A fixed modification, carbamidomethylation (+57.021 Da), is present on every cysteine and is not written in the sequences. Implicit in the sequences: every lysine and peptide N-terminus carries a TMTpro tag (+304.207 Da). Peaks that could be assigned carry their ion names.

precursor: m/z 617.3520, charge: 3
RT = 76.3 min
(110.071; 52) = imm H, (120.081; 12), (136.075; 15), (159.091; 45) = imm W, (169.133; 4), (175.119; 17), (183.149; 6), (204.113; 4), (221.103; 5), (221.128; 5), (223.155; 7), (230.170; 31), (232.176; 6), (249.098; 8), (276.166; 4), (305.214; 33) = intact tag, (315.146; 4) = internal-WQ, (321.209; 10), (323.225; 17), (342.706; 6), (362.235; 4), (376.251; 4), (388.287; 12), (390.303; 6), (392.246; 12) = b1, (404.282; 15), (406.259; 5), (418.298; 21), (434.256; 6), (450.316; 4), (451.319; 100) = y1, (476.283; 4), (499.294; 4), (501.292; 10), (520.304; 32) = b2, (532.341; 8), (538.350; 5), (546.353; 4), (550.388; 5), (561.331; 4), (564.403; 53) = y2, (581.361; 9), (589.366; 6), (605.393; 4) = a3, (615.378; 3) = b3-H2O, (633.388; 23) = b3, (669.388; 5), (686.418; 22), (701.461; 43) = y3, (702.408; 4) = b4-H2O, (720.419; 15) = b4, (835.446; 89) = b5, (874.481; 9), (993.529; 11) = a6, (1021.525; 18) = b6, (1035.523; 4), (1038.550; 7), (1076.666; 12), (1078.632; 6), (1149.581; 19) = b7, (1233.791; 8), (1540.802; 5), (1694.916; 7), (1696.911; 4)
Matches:
1. SQLSDWQHLK | very strong
Mods: only the fixed ones | Chemical formula: C71[13C]14H134N18[15N]4O23 | Calculated mass: 1849.0343 Da | Mass error: -0.1 ppm | Protein's organism: Mus musculus | Order not fixed by the main ion series: none
Further peaks fit a co-eluting peptide: VQTSEEGMPLSTIR, charge 3, m/z 618.00; its peaks: 175.119 -> y1, 476.283 -> y4, 532.341 -> b2, 589.366 -> y5, 686.418 -> y6, 874.481 -> y8, 1035.523 -> b7

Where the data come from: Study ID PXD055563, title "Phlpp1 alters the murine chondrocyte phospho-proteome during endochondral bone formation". Origin (species): Mus musculus. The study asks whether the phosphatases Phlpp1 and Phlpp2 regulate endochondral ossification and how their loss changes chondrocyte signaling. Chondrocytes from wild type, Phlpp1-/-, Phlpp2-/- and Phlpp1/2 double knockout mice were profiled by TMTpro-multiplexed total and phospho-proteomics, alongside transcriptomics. Experimental condition: material: chondrocytes; extract: total protein (unenriched); fraction: 10. The enzyme used for digestion was trypsin. For these measurements the instrument was Orbitrap Fusion Lumos.